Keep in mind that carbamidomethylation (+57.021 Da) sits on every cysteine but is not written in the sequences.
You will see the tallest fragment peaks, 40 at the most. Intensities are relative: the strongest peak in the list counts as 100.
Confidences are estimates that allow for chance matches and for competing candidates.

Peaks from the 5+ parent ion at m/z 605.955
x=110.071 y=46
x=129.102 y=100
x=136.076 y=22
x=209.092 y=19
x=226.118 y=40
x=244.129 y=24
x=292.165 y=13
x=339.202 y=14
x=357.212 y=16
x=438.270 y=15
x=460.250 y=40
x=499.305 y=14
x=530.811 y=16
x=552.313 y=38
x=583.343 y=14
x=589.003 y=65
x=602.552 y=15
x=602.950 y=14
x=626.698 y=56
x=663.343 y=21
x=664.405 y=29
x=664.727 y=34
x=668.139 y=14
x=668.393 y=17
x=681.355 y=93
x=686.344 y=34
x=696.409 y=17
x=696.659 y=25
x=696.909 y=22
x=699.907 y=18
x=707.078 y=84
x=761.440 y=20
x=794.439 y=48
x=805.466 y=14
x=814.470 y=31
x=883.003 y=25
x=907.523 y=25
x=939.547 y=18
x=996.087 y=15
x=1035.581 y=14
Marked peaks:
* 110.071 = immonium H
* 129.102 = y1-18
* 136.076 = immonium Y
* 226.118 = b2-18
* 244.129 = b2
* 292.165 = int(YK)
* 339.202 = b3-18
* 357.212 = b3
* 438.270 = y3
* 499.305 = b9(2+)
* 552.313 = y4
* 589.003 = b16(3+)
* 602.552 = parent-17(5+)
* 626.698 = b17(3+)
* 663.343 = y5-18
* 681.355 = y5
* 699.907 = y11(2+)
* 707.078 = b19(3+)
* 794.439 = y6
* 805.466 = b15-18(2+)
* 814.470 = b15(2+)
* 883.003 = b16(2+)
* 907.523 = y7
* 939.547 = b17(2+)
* 996.087 = b18(2+)
* 1035.581 = y8
Hits:
1. DKLSGIRKVITESTVHLIQLLENYKK (0.90)
Modifications: none
Molecular formula: C136H233N37O40
Monoisotopic mass: 3024.7336 Da
Share of listed intensity explained: 74%
Precursor neutral mass: 3024.739 Da
Residues the ladder does not order: D1-K2, S4-V9, I10-V15, Y24-K26

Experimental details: Sample: Homo sapiens. Proteins were proteolysed with trypsin. Fragmentation used: HCD.